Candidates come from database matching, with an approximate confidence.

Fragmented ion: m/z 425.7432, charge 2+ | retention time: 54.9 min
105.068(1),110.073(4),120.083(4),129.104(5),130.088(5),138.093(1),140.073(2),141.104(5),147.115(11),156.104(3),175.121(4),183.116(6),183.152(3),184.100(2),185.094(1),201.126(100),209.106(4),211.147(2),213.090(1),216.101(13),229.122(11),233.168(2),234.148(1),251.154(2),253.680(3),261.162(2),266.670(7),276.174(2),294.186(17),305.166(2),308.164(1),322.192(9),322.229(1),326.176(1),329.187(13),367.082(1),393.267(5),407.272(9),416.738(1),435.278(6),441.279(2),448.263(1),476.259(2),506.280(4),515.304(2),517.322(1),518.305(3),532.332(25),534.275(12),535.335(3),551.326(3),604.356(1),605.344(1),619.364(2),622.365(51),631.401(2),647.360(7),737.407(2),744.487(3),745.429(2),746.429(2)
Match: DLSQLFK - 90%
Modifications: none
Elemental formula: C39H63N9O12
Calculated mass: 849.4596 Da
Precursor error: +14.4 ppm
Protein match: Glycine--tRNA ligase beta subunit (glyS, A0A1D2LCX4)
Residues: 559-565
Species: Brochothrix thermosphacta
Precursor neutral mass: 849.472 Da
Residues whose order the peaks leave open: D1-L2
Identified fragments: y1 at 147.115, y2 at 294.186, y3 at 407.272, y4 at 535.335, y5 at 622.365, b2 at 229.122, y1-H2O at 129.104, y1-NH3 at 130.088, y2-H2O at 276.174, y4-H2O at 517.322, y4-NH3 at 518.305, y5-H2O at 604.356, y5-NH3 at 605.344, a2 at 201.126, p-H2O++ at 416.738, int. SQ at 216.101, int. LF-CO at 233.168, int. LF at 261.162, int. LSQ at 329.187, int. SQLF at 476.259, imm F at 120.083

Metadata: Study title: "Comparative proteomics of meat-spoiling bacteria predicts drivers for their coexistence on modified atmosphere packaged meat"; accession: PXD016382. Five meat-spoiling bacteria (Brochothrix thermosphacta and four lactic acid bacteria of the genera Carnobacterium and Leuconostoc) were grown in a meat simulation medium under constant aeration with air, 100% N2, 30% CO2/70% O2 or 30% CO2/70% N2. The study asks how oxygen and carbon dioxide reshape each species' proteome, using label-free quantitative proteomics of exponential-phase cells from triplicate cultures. Sample details: material: bacterial cells; medium: meat simulation medium; time: exponential growth phase. Proteins were proteolysed with trypsin. Instrument: Q Exactive HF-X, HCD.